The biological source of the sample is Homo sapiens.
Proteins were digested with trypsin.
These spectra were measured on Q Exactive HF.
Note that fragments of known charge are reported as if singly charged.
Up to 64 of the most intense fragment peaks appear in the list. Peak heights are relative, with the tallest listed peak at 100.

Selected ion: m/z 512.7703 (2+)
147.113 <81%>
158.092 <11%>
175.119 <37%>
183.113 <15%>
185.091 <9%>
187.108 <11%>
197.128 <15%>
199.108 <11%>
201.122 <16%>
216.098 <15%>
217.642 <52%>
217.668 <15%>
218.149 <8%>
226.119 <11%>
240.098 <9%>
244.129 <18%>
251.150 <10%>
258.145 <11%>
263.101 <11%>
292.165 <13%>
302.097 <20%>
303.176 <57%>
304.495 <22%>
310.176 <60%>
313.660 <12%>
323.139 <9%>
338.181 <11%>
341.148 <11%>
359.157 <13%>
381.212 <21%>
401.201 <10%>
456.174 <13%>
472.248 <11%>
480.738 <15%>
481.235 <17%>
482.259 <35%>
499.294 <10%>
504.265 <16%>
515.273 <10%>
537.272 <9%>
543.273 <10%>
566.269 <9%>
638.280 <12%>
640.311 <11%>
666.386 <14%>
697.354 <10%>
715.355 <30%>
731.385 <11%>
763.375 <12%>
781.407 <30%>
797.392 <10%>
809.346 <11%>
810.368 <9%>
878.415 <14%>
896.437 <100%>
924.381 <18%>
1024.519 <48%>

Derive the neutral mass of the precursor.
That works out to 1023.526 Da: (m/z − 1.00728) × 2.

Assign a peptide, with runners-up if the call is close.
1. KDDAITAYK (prob. 0.99)

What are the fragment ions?
147.113 y1; 310.176 y2; 381.212 y3; 482.259 y4; 666.386 y6; 781.407 y7; 896.437 y8; 244.129 b2; 359.157 b3; 543.273 b5; 715.355 b7; 878.415 b8; 292.165 y2-H2O; 226.119 b2-H2O; 341.148 b3-H2O; 313.660 b6-H2O^2; 697.354 b7-H2O; 302.097 internal-DDA; 401.201 internal-DAIT

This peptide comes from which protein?
Polymerase delta-interacting protein 3 (POLDIP3, Q9BY77), residues 324 to 332.

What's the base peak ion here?
m/z 896.437 is y8: the last 8 residues (DDAITAYK), charge 1+.

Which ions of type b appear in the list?
b2, b3, b5, b7 and b8.

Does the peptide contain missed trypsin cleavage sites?
After K1; 1 in total.